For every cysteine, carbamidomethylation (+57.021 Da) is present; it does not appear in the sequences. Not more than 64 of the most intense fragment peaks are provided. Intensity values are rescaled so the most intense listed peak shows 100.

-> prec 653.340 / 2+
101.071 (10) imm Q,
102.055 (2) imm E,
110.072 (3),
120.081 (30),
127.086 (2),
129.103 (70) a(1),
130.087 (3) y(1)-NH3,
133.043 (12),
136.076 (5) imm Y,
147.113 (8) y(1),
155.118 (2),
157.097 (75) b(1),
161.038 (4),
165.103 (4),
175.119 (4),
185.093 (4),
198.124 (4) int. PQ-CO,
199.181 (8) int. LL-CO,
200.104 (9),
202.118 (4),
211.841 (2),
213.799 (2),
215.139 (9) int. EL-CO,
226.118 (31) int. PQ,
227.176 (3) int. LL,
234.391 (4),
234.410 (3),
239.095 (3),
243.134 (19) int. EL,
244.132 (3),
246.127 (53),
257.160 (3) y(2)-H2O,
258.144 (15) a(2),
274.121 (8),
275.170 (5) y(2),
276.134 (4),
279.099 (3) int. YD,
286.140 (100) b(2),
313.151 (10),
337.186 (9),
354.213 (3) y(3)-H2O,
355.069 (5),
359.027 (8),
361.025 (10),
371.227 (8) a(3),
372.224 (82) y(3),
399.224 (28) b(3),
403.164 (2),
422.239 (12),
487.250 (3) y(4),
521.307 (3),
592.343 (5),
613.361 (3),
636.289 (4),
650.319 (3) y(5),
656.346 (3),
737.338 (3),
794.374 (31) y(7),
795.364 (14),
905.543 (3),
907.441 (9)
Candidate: (carb)-IELLGSYDPQK
Estimated confidence: firm
Modified residues: carbamylation on the N-terminus
Share of listed intensity explained: 67%
Protein: Low molecular weight phosphotyrosine protein phosphatase (ACP1, P24666)
Taxon: Homo sapiens
Neutral mass: 1304.665 Da

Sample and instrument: Biological source: Homo sapiens. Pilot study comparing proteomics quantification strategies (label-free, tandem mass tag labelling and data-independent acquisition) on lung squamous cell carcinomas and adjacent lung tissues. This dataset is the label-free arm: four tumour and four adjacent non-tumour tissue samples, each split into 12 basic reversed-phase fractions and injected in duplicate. Sample conditions: material: lung tissue; clinical group: lung squamous cell carcinoma tumor; method: label-free LC-MS/MS, Q Exactive, basic reversed-phase fractionation; fraction: bRPLC fraction 06. The digest was prepared with trypsin. Fragmentation by HCD.